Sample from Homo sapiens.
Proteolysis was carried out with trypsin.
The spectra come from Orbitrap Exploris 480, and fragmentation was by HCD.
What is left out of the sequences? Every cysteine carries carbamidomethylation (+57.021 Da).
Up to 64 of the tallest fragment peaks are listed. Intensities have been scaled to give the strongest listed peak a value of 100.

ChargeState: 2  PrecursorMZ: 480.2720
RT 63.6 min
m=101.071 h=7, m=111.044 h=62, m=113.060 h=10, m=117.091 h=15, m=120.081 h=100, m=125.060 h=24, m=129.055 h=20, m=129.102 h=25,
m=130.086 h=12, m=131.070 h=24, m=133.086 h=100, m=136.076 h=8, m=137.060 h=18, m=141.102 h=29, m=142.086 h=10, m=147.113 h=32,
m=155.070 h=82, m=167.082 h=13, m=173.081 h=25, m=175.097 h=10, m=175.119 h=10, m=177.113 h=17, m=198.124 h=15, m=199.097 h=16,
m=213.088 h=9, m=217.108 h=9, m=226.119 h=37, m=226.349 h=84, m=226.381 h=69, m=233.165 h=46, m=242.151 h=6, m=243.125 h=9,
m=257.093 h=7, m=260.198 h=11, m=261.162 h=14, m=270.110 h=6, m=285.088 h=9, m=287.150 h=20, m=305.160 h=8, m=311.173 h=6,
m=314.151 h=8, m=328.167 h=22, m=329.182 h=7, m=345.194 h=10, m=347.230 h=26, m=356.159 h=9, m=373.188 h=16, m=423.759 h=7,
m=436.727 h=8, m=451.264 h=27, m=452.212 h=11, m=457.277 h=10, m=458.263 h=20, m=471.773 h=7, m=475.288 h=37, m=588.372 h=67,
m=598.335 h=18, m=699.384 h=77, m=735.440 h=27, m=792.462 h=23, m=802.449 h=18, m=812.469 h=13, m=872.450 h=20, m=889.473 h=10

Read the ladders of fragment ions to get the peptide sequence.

The neutral mass is 958.529 Da for the 2+ precursor at m/z 480.2720.

Beginning at water plus a proton (19.018), read the y ions from the C-terminus:
y1 175.119: +156.101 = R
y3 451.264: +276.145 = a gap that could be L/I + Y
y4 598.335: +147.071 = F
y5 699.384: +101.049 = T
y6 812.469: +113.085 = L/I
Gap from the last y ion to MH+: 147.07 = F

Sequence with mass gaps: FLTF<gap 276.145>R. Read L as L or I.

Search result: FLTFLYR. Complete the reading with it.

LY weighs 276.147, for the gap of 276.145.
Calculated mass 958.528 Da; observed 958.529 Da.

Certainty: 0.99
Fragment assignments: [(120.081, "Imm-F"), (136.076, "Imm-Y"), (175.119, "y1"), (233.165, "a2"), (261.162, "b2"), (451.264, "y3"), (475.288, "internal LTFL"), (598.335, "y4"), (699.384, "y5"), (812.469, "y6")]